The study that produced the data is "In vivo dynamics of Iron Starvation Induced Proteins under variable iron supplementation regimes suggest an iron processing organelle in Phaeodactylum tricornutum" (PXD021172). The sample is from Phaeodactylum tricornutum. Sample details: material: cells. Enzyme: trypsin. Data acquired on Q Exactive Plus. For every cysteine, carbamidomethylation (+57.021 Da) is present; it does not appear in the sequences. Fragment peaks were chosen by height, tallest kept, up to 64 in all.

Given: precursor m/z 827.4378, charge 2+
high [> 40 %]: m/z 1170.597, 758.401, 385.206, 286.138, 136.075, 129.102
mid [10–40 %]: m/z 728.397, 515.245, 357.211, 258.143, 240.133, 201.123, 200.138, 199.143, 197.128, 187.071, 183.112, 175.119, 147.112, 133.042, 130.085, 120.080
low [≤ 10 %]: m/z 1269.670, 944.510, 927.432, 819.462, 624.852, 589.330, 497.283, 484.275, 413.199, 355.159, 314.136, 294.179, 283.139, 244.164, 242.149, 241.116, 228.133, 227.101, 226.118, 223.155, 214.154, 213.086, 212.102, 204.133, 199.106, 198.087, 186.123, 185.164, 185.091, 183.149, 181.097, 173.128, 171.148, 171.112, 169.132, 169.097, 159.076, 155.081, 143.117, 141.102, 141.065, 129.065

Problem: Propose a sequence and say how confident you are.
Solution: DAVVVPESVPSSTAAPK (0.99)

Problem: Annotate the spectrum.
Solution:
129.102: y1-18
130.085: y1-17
141.102: internal AP-28
143.117: internal AV-28
147.112: y1
159.076: a2
169.097: internal AP
169.132: internal VP-28
171.112: internal AV
171.148: internal VV-28
185.091: internal PS
187.071: b2
197.128: internal VP
199.106: internal PE-28
199.143: internal VV
227.101: internal PE
240.133: internal AAP
244.164: y2
258.143: a3
286.138: b3
314.136: internal PES
357.211: a4
385.206: b4
413.199: internal VPES
484.275: b5
515.245: internal PSSTAA
758.401: y8
944.510: y10
1170.597: y12
1269.670: y13

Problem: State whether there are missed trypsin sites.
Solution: Missed cleavages: none.

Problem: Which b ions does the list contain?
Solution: b2, b3, b4 and b5.

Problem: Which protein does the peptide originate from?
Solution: Uncharacterized protein (PHATRDRAFT_48657, B7G810), residues 258 to 274.